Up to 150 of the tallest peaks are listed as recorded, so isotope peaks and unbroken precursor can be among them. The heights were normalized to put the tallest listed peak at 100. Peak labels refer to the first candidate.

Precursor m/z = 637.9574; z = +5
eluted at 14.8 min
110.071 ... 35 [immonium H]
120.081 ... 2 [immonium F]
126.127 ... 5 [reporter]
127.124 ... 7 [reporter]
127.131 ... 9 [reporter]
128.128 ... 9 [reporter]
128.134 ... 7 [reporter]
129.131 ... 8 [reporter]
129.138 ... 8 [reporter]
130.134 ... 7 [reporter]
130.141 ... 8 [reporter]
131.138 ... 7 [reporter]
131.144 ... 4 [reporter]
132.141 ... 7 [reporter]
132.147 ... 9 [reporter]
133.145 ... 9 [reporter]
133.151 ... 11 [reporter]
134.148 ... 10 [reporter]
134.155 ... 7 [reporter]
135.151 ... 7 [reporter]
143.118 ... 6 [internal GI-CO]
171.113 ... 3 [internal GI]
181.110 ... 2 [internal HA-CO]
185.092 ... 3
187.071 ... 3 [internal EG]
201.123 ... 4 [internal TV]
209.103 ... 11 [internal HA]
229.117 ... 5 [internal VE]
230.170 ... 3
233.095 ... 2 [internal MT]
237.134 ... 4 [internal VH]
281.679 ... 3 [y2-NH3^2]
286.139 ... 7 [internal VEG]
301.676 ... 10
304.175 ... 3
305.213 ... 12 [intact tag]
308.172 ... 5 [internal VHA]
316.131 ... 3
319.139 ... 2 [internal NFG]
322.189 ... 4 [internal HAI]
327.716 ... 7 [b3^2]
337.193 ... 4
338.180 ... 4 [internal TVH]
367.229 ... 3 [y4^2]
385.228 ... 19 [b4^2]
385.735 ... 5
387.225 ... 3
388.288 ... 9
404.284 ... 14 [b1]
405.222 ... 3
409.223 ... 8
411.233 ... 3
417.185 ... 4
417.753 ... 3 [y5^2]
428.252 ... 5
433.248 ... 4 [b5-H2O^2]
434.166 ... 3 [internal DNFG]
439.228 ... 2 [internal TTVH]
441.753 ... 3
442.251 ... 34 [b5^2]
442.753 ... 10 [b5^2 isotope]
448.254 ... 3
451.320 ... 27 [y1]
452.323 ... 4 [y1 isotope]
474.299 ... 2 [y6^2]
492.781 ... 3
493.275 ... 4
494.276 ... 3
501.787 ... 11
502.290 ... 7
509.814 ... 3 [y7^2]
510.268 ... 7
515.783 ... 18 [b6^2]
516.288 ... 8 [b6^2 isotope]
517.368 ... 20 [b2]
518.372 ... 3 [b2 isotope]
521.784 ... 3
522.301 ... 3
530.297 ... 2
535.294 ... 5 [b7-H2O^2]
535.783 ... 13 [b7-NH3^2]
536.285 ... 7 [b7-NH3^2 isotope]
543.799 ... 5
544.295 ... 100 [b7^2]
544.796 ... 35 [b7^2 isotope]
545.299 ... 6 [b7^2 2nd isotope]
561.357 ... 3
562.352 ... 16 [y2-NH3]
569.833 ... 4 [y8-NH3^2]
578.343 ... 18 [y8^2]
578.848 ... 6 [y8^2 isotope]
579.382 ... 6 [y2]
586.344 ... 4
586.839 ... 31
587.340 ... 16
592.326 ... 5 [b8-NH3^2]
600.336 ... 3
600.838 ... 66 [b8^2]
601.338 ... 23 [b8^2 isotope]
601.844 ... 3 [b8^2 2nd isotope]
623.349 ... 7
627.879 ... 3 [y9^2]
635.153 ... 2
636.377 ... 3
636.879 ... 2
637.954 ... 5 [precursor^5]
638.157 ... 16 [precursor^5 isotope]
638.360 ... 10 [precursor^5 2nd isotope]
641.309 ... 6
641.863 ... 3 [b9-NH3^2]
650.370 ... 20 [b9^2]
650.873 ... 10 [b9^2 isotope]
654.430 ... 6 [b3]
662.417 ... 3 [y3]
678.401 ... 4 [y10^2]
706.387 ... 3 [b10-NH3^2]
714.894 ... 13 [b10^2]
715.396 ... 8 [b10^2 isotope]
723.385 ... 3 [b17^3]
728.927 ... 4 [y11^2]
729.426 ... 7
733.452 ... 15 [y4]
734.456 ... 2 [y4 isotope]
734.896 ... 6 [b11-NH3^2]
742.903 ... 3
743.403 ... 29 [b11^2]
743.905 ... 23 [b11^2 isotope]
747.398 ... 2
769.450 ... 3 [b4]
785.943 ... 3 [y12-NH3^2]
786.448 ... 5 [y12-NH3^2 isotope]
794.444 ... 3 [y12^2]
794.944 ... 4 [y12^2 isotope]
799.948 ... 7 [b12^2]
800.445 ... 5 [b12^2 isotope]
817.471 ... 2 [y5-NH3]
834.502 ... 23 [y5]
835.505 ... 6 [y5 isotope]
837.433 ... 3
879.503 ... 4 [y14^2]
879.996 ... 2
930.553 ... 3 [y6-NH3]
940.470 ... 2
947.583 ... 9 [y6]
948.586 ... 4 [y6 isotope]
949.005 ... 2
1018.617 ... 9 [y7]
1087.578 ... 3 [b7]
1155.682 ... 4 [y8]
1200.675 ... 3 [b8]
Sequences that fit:
#1 (+304.21)-VIHDNFGIVEGLMTTVHAITAT(-18.01)QK(+304.21) (good, 90%)
Formula: C131[13C]14H235N33[15N]4O40S; Theoretical neutral mass: 3184.7564 Da; Share of listed intensity explained: 83%; Bonds covered: 23 of 23; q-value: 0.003; Protein: Glyceraldehyde-3-phosphate dehydrogenase (GAPDH, P04406); Protein's organism: Homo sapiens; Precursor neutral mass: 3184.751 Da

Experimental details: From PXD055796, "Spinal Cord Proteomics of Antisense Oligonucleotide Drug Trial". Sample from Homo sapiens. Recorded for this sample: run type: fraction series; material: spinal cord tissue; extract: high-pH reversed-phase peptide fraction; fraction: 54. Digestion: trypsin. Measured on Orbitrap Astral (HCD).